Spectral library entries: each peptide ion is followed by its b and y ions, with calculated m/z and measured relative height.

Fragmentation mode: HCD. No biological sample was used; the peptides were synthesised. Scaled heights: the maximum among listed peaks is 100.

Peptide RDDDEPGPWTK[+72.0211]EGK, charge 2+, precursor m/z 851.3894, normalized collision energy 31
147.113[95] = y1;
204.134[45] = y2;
272.135[2] = b2;
333.177[46] = y3;
387.162[40] = b3;
502.189[100] = b4;
533.293[18] = y4;
534.723[6] = b9(2+);
585.247[12] = b10(2+);
600.798[4] = y10(2+);
631.232[84] = b5;
634.341[22] = y5;
658.312[5] = y11(2+);
773.339[2] = y13(2+);
778.337[7] = b13(2+);
785.306[40] = b7;
820.420[12] = y6;
917.473[21] = y7;
974.494[6] = y8;
1068.438[32] = b9;
1071.547[14] = y9;
1169.486[46] = b10;
1315.616[9] = y11;
1369.602[9] = b11;
1498.645[28] = b12;
1555.666[2] = b13

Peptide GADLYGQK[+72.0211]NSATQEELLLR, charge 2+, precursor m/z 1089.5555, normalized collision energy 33
175.119[61] = y1;
244.093[68] = b3;
288.203[27] = y2;
357.177[18] = b4;
401.287[27] = y3;
514.371[23] = y4;
643.414[17] = y5;
900.515[40] = y7;
905.436[12] = b8;
1001.563[46] = y8;
1159.632[56] = y10;
1273.675[100] = y11;
1473.791[61] = y12;
1658.871[70] = y14

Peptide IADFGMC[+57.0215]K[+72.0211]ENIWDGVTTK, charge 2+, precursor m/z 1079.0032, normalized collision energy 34
147.113[40] = y1;
185.128[34] = b2;
248.160[37] = y2;
300.155[76] = b3;
349.208[79] = y3;
505.298[100] = y5;
620.325[42] = y6;
806.404[67] = y7;
826.858[11] = b13(2+);
919.488[17] = y8;
1033.531[15] = y9;
1162.574[16] = y10

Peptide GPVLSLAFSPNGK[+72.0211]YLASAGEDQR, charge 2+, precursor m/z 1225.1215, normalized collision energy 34
155.081[24] = b2;
175.119[31] = y1;
254.150[32] = b3;
303.178[100] = y2;
762.338[14] = y7;
833.375[12] = y8;
1109.522[16] = y10;
1577.755[54] = y14;
1664.787[27] = y15;
1811.856[19] = y16;
1882.893[19] = y17

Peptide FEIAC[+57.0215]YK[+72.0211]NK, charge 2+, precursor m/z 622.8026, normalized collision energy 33
147.113[6] = y1;
261.156[3] = y2;
277.118[17] = b2;
390.202[2] = b3;
461.272[3] = y3;
624.335[100] = y4

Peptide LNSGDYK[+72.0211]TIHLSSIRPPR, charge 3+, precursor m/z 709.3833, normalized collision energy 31
175.119[30] = y1;
228.134[13] = b2;
315.166[3] = b3;
369.224[6] = y3;
372.188[6] = b4;
406.741[2] = y7(2+);
463.283[1] = y8(2+);
476.225[1] = b8(2+);
531.812[12] = y9(2+);
532.767[2] = b9(2+);
588.354[8] = y10(2+);
601.296[3] = b10(2+);
638.878[14] = y11(2+);
725.442[2] = y6;
738.936[8] = y12(2+);
820.468[10] = y13(2+);
850.394[1] = b7;
877.981[4] = y14(2+);
925.558[1] = y8;
950.008[25] = y16(2+);
976.515[29] = b17(2+);
1007.029[6] = y17(2+);
1064.526[100] = b9

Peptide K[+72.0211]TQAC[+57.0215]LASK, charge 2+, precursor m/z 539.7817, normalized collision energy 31
147.113[100] = y1;
234.145[30] = y2;
302.171[40] = b2;
305.182[38] = y3;
325.171[2] = y6(2+);
418.266[8] = y4;
466.729[13] = b8(2+);
501.267[11] = b4;
661.297[3] = b5;
774.381[8] = b6

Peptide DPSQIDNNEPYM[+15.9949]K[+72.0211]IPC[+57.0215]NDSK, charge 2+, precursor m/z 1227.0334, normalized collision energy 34
234.145[53] = y2;
349.172[37] = y3;
428.178[100] = b4;
463.215[78] = y4;
541.262[66] = b5;
1013.417[64] = b9

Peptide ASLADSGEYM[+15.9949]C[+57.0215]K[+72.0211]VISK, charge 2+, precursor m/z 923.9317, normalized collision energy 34
147.113[19] = y1;
159.076[11] = b2;
234.145[6] = y2;
272.160[30] = b3;
347.229[7] = y3;
1389.639[100] = y11